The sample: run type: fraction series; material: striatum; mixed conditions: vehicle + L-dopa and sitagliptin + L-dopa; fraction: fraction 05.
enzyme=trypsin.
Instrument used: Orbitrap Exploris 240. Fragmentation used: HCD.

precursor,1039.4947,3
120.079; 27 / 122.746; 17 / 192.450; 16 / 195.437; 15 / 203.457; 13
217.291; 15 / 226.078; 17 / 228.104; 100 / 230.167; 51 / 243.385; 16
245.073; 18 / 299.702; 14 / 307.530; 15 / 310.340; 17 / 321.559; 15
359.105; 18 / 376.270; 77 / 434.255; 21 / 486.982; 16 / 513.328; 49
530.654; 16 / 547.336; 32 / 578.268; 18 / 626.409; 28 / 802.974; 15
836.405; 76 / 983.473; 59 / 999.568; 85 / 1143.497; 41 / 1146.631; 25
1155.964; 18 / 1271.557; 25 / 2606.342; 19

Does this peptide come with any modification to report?
The answer is yes: a TMT 6/10/11-plex tag on the N-terminus, carbamidomethylation on C4, carbamidomethylation on C7 and a TMT 6/10/11-plex tag on K21.

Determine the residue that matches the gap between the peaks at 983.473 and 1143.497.
The difference is 160.024, which corresponds to cysteine (C) with carbamidomethylation, residue mass 160.031.

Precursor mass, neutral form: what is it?
3115.462 Da, found by subtracting 1.00728 from the m/z and multiplying the difference by 3.

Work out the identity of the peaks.
376.270 y1 +K[TMT6plex]
513.328 y2 +H
626.409 y3 +L
999.568 y6 +PFE
1146.631 y7 +F
434.255 b2 +[TMT6plex]-GF
547.336 b3 +I
836.405 b5 +C[Carbamidomethyl]E
983.473 b6 +F
1143.497 b7 +C[Carbamidomethyl]
1271.557 b8 +Q
245.073 ED internal
120.079 immonium F
230.167 intact tag

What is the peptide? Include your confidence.
[TMT6plex]-GFIC[Carbamidomethyl]EFC[Carbamidomethyl]QNEEDVIFPFELHK[TMT6plex]
Confidence: very high

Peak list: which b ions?
b2, b3, b5, b6, b7 and b8.

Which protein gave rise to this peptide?
Run domain Beclin-1-interacting and cysteine-rich domain-containing protein (Rubcn, Q80U62), residues 872 to 892.